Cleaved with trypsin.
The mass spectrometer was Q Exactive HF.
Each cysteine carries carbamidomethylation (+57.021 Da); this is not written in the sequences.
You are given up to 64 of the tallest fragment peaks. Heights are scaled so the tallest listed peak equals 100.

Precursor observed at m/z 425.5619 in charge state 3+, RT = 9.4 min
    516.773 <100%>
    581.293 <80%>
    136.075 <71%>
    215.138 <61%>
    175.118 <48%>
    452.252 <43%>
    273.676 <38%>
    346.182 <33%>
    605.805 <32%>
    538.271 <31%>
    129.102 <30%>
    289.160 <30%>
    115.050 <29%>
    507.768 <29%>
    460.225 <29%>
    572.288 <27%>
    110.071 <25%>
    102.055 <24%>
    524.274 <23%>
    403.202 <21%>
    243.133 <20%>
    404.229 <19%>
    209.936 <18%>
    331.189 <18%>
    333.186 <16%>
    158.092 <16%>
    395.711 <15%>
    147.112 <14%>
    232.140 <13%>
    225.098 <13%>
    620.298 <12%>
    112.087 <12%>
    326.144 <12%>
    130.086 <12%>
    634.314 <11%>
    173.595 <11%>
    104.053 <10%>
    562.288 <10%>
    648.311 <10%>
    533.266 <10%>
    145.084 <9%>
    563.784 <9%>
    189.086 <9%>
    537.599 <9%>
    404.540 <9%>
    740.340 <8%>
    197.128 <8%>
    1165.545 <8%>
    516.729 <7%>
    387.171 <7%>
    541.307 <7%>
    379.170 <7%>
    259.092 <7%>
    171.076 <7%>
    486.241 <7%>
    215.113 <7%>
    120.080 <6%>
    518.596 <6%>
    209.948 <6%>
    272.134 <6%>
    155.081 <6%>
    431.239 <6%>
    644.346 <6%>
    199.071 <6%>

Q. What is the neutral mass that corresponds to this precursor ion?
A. Neutral mass: 1273.664 Da; formula: (m/z − 1.00728) × 3.

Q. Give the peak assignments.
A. 516.77: y8++; 581.29: y9++; 215.14: a2; 175.12: y1; 452.25: y7++; 273.68: y4++; 507.77: y8-H2O++; 572.29: y9-H2O++; 102.06: E immonium; 243.13: b2; 331.19: y5++; 158.09: y1-NH3; 395.71: y6++; 112.09: R-NH3 immonium; 259.09: internal EE; 644.35: y5-NH3

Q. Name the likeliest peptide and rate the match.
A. LEELEDSKRR [99%]

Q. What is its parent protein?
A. Myosin heavy chain, striated muscle-like isoform X1 (LOC116299520, A0A6P8IE54, Actinia tenebrosa), residues 1373 to 1382.

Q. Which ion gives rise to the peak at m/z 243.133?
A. m/z 243.133 is due to b2, that is, the first 2 residues (LE), charge 1+.

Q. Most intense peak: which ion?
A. m/z 516.773 is y8++: the last 8 residues (ELEDSKRR), charge 2+.

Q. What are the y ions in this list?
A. y1, y4, y5, y6, y7, y8 and y9.